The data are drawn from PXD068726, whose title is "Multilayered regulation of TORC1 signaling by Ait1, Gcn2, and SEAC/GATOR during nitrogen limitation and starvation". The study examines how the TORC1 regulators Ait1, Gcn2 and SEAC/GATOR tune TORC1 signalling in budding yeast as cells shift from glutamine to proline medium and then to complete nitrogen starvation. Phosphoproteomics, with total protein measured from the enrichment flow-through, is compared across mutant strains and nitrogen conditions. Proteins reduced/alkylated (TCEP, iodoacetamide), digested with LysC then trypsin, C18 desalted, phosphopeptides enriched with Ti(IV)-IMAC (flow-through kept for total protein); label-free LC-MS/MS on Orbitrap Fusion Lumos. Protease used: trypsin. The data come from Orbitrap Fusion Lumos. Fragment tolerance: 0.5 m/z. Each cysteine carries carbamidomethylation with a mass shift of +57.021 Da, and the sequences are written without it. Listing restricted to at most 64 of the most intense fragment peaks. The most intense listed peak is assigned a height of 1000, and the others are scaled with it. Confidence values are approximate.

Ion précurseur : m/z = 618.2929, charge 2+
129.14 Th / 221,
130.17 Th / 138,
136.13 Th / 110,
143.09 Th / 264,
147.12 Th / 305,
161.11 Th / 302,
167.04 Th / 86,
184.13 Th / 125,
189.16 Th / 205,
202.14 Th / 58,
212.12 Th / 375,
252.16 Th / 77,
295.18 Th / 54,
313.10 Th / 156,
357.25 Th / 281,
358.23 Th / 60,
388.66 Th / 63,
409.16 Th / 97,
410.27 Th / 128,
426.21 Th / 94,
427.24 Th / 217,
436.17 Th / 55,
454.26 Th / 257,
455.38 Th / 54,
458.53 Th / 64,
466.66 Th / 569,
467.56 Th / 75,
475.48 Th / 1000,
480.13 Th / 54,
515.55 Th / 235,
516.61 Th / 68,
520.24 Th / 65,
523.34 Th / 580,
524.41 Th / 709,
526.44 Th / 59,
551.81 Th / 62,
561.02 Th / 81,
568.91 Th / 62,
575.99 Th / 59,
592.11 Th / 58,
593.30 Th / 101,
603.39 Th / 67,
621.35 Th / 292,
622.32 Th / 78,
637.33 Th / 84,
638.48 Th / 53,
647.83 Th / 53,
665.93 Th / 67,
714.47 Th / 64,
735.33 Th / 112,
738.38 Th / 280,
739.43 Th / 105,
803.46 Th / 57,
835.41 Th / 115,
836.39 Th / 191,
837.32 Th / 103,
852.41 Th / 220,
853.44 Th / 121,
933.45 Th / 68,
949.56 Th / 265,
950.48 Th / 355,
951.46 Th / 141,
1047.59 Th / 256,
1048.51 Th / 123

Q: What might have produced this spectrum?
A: STPNTNPS[Phospho]PLK (99%)

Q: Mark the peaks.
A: 129.14 y1-H2O; 147.12 y1; 161.11 a2; 189.16 b2; 357.25 y3; 358.23 y3 isotope; 475.48 y9-H3PO4^2; 523.34 y5-H3PO4; 524.41 y4 or y9^2; 603.39 y5-H2O; 621.35 y5; 622.32 y5 isotope; 637.33 y6-H3PO4; 735.33 y6; 738.38 y7-H3PO4; 739.43 y7-H3PO4 isotope; 836.39 y7; 837.32 y7 isotope; 852.41 y8-H3PO4; 853.44 y8-H3PO4 isotope; 933.45 y8-NH3; 949.56 y9-H3PO4; 950.48 y8; 951.46 y8 isotope; 1047.59 y9; 1048.51 y9 isotope

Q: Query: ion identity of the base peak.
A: Identity of m/z 475.48: y9-H3PO4^2 - the last 9 residues (PNTNPSPLK), charge 2+ after loss of phosphoric acid.